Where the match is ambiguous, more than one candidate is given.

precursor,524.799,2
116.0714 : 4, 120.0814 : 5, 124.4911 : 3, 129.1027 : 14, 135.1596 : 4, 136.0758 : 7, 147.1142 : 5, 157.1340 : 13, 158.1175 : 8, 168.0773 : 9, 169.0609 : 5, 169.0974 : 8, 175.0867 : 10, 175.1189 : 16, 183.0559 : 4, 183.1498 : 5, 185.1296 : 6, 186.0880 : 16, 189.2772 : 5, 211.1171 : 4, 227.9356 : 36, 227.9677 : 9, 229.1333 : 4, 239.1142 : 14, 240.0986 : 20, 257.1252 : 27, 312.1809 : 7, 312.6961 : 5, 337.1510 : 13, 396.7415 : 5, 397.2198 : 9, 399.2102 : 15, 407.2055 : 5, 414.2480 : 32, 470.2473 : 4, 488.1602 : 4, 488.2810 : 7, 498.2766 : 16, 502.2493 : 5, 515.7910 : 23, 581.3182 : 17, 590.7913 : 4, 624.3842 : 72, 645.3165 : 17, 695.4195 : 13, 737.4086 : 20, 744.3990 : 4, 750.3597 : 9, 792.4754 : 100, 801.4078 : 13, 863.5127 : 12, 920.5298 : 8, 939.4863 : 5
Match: QGAPAPLPAAR, probability 0.99
Calculated mass: 1047.5825 Da
Intensity explained: 59%
Bonds covered: 7 of 10
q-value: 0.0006
Protein: G protein-regulated inducer of neurite outgrowth 1 isoform X1 (Gprin1, A0AAX6NT99)
Location: 940-950
Species: Heterocephalus glaber
Precursor neutral mass: 1047.583 Da
Residues the ladder does not order: P6-L7, P8-A10
Ions assigned: b2-H2O at 168.0773, b2-NH3 at 169.0609, internal AP at 169.0974, y1 at 175.1189, b2 at 186.0880, a3 at 229.1333, b3-H2O at 239.1142, b3-NH3 at 240.0986, b3 at 257.1252, y6++ at 312.6961, b4-NH3 at 337.1510, y8++ at 396.7415, y4-NH3 at 397.2198, b5-H2O at 407.2055, y4 at 414.2480, prec-H2O++ at 515.7910, y6 at 624.3842, y7 at 695.4195, y8 at 792.4754, y9 at 863.5127, y10 at 920.5298

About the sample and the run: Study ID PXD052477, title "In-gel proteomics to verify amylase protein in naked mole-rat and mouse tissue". The study's record names Mus musculus and Heterocephalus glaber. Proteins were digested with trypsin. The spectra come from Orbitrap Exploris 480, and fragmentation was by HCD.